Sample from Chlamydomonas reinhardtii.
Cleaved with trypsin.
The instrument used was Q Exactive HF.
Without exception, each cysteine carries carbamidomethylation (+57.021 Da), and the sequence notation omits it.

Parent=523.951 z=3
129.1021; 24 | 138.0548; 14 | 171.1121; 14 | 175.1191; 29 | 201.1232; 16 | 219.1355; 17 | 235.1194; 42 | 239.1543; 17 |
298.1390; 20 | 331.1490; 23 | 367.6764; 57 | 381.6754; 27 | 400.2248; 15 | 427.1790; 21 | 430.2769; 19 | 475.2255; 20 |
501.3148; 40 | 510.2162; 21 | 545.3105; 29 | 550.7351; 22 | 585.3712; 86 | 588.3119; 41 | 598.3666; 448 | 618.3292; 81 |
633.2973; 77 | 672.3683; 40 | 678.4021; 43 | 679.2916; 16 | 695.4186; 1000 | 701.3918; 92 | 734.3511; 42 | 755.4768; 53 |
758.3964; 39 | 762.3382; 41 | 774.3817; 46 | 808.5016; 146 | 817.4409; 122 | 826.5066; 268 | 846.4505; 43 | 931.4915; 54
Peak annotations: {"y1 +R": 175.1191, "y4 +LAA": 430.2769, "y5 +A": 501.3148, "y6 +P": 598.3666, "y7 +P": 695.4186, "y8 +L": 808.5016, "b7": 762.3382, "b7++": 381.6754, "b5-H2O": 510.2162, "b12-H2O++": 618.3292, "a2": 171.1121, "a7": 734.3511, "internal-PH": 235.1194, "internal-PEA": 298.1390, "internal-PEAE": 427.1790}
Leading candidate: TPEAEPHLPPALAAR [0.90]
Elemental formula: C70H112N20O21
Calculated mass: 1568.8311 Da
Intensity explained: 61%
Bonds covered: 6 of 14
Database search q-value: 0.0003
Organism: Chlamydomonas reinhardtii
Precursor neutral mass: 1568.831 Da
Order not fixed by the main ion series: T1-H7, L12-A14